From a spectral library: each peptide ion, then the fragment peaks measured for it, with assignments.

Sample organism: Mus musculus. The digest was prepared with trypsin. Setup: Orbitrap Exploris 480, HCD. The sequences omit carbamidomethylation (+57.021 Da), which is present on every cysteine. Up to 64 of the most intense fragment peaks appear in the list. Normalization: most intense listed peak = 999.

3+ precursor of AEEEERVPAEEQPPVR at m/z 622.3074
110.07	63	?
120.08	74	?
129.10	135	?
136.08	72	?
141.10	40	internal PA-CO
147.11	57	?
155.08	153	?
169.10	50	internal PA
173.09	589	a2
175.12	127	y1
177.10	68	?
201.09	450	b2
226.12	39	internal QP
234.65	190	y4++
240.10	43	?
241.08	45	internal EE-H2O
259.09	54	internal EE
289.67	42	?
298.14	50	internal PAE
371.24	109	y3
372.66	61	b6++
398.75	45	?
427.18	64	internal PAEE
451.27	43	y4-NH3
468.21	44	?
468.29	757	y4
511.77	139	y9++
544.62	79	?
596.36	178	y5
606.28	46	?
613.31	42	?
614.32	83	?
625.29	42	?
639.35	90	y11++
643.30	40	?
703.87	180	y12++
720.35	56	?
721.35	56	?
725.40	142	y6
726.39	49	?
744.31	119	b6
754.34	51	?
759.38	47	y13-H2O++
760.39	67	?
768.39	305	y13++
795.48	74	?
815.39	73	a7
816.41	102	?
823.90	187	y14-H2O++
832.92	999	y14++
843.39	176	b7
854.44	141	y7
855.43	74	?
879.42	44	?
888.44	61	y15-H2O++
889.42	39	?
897.44	111	y15++
925.47	68	y8
940.44	58	b8
1011.48	88	b9
1022.53	118	y9
1069.48	54	?
1140.53	109	b10
1269.56	102	b11
Posterior probability: 0.99

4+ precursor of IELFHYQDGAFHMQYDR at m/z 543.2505
110.07	999	imm. H
120.08	480	imm. F
136.08	173	imm. Y
147.11	104	?
157.13	201	?
171.15	287	?
173.13	89	?
175.12	284	y1
183.15	92	?
185.13	194	?
199.14	150	?
201.12	622	?
215.14	738	a2
229.12	297	?
233.16	92	?
243.13	466	b2
257.14	72	internal FH-CO
285.13	164	internal FH
301.13	91	internal HY
314.17	88	?
332.11	76	?
398.22	140	internal LFH
425.19	302	y6++
453.21	97	y3
478.27	170	?
498.72	94	y7++
527.26	67	internal ELFH
549.30	137	?
556.57	672	y13+++
562.75	245	y9++
581.27	311	y4
601.37	74	?
605.60	268	y14+++
617.35	119	?
620.26	166	y10++
626.84	134	?
643.29	344	y15+++
662.39	130	?
675.28	125	y11-H2O++
675.78	210	y11-NH3++
680.30	400	?
684.29	131	y11++
686.31	384	y16+++
700.44	87	?
712.31	609	y5
753.47	84	?
765.83	511	y12++
787.47	446	?
819.34	89	?
834.35	244	y13++
849.37	263	y6
858.50	435	?
890.50	468	?
901.50	306	?
907.89	69	y14++
933.41	75	?
972.55	138	?
996.44	102	y7
1042.54	70	?
1061.47	88	?
1079.49	69	?
1124.49	69	y9
1208.54	99	?
1239.52	120	y10
Posterior probability: 0.99